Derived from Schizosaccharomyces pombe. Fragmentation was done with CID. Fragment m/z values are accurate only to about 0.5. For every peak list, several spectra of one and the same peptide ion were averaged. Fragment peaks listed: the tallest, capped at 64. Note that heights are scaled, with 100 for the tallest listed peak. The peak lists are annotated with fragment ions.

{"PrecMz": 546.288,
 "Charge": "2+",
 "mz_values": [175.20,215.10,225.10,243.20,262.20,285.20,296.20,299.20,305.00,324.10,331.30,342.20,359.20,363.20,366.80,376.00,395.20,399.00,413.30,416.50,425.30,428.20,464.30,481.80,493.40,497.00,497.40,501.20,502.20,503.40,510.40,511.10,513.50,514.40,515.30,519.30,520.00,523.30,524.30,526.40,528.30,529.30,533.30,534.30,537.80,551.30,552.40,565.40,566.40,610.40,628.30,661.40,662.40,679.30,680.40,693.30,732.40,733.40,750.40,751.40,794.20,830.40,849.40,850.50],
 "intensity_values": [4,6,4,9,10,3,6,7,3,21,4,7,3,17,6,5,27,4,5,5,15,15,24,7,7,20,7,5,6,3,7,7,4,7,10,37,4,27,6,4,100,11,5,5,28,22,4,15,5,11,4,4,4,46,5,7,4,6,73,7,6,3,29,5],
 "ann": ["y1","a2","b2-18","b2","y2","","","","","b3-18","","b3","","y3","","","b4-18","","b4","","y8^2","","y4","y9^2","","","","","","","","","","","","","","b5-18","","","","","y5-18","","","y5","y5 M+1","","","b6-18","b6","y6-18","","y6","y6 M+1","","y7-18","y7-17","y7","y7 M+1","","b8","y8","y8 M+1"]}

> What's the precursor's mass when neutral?
The calculation (m/z − 1.00728) × 2 returns 1090.561 Da.

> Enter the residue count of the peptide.
Number of residues: 10.

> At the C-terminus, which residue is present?
Arginine, written R.

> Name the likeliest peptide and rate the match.
ELVAQSTTSR
Confidence: 0.99

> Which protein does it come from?
Ribosome-associated protein oga1 (oga1, O42914), residues 43 to 52.